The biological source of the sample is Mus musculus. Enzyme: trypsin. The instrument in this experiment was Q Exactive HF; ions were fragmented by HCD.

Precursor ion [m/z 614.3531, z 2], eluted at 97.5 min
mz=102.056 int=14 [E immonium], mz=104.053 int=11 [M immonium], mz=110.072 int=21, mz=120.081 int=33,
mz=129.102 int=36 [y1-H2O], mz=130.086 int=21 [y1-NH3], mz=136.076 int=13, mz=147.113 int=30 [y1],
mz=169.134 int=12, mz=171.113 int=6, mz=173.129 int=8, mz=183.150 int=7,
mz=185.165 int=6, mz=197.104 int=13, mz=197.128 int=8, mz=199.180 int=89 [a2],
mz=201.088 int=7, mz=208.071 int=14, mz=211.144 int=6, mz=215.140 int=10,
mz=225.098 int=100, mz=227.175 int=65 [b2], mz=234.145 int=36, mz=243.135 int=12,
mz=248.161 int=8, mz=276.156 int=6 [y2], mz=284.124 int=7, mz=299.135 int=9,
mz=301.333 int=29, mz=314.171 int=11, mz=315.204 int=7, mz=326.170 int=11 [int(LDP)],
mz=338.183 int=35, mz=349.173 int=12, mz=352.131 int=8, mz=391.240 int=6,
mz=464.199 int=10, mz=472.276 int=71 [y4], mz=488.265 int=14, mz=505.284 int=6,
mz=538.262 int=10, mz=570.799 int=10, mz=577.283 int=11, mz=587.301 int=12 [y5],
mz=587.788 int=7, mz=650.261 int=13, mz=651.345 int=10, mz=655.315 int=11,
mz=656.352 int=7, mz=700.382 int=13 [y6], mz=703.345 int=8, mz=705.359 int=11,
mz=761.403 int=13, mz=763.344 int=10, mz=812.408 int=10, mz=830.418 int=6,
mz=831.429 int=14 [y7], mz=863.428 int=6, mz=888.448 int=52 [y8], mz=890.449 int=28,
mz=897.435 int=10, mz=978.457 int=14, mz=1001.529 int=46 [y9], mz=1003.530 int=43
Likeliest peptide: ILLGMLDPVEK [secure]
Bonds covered: 8 of 10 | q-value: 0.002 | Protein match: Peroxiredoxin-6 (Prdx6, O08709) | Residues the ladder does not order: P8-V9